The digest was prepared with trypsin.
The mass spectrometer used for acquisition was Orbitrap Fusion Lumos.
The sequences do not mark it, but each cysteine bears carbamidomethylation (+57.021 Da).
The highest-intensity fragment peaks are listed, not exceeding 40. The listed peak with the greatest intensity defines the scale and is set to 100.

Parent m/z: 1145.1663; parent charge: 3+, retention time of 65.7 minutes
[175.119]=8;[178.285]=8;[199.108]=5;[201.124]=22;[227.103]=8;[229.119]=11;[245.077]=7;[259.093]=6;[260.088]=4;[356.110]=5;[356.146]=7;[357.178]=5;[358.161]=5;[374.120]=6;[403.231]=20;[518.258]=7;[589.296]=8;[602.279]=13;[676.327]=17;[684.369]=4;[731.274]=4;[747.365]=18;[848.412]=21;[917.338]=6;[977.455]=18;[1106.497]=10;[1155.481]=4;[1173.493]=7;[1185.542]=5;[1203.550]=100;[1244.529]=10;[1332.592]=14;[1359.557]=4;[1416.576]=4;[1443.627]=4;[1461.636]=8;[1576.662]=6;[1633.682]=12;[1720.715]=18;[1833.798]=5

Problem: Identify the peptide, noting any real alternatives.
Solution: DLEDEEDAKQADGLALSGDEEPEETASADVER
Probability: 99%

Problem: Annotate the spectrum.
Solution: 175.119 y1 | 199.108 int. EP-CO | 201.124 a2 | 227.103 int. EP | 229.119 b2 | 245.077 int. ED | 259.093 int. EE | 260.088 int. SGD | 356.110 int. EDE-H2O | 356.146 int. EEP | 357.178 int. ADGL | 358.161 b3 | 374.120 int. EDE | 403.231 y3 | 518.258 y4 | 589.296 y5 | 602.279 y11^2+ | 676.327 y6 | 731.274 b6 | 747.365 y7 | 848.412 y8 | 917.338 b8 | 977.455 y9 | 1106.497 y10 | 1155.481 b10-H2O | 1173.493 b10 | 1185.542 y11-H2O | 1203.550 y11 | 1244.529 b11 | 1332.592 y12 | 1359.557 b12 | 1416.576 b13 | 1443.627 y13-H2O | 1461.636 y13 | 1576.662 y14 | 1633.682 y15 | 1720.715 y16 | 1833.798 y17

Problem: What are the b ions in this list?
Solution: b2, b3, b6, b8, b10, b11, b12 and b13.

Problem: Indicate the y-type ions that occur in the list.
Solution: y1, y3, y4, y5, y6, y7, y8, y9, y10, y11, y12, y13, y14, y15, y16 and y17.

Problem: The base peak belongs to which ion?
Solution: The peak at m/z 1203.550 is assigned to y11, which represents the last 11 residues (PEETASADVER), charge 1+.

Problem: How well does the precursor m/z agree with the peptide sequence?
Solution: Error -1.2 ppm vs. calculated m/z 1145.1677.